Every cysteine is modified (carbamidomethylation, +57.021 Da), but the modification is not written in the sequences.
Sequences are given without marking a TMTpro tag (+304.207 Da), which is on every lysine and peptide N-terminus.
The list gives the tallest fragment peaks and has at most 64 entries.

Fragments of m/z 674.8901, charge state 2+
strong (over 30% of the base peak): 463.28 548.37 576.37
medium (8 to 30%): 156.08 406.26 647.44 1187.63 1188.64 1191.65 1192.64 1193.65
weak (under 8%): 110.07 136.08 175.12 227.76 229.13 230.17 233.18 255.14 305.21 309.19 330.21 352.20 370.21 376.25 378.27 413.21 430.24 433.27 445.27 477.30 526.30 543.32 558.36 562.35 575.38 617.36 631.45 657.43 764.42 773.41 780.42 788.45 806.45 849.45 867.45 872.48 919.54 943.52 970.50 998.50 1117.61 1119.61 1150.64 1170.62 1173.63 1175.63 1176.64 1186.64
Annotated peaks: 175.12 -> y1, 430.24 -> y4, 543.32 -> y5, 773.41 -> y7, 872.48 -> y8, 943.52 -> y9, 406.26 -> b1, 477.30 -> b2, 576.37 -> b3, 806.45 -> b5, 919.54 -> b6, 229.13 -> y2-NH3, 413.21 -> y4-NH3, 526.30 -> y5-NH3, 558.36 -> b3-H2O, 788.45 -> b5-H2O, 378.27 -> a1, 548.37 -> a3, 305.21 -> cleaved tag
Sequence: TAVTELPSAR
Match confidence: confident, 99%
Mods: only the fixed ones; Explained intensity: 51%; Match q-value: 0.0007; Species: Homo sapiens; Stretches of unproven order: T4-E5, P7-A9

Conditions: organism=Homo sapiens. Recorded for this sample: material: cells. Peptides were generated by digestion with trypsin. Frag. method: HCD.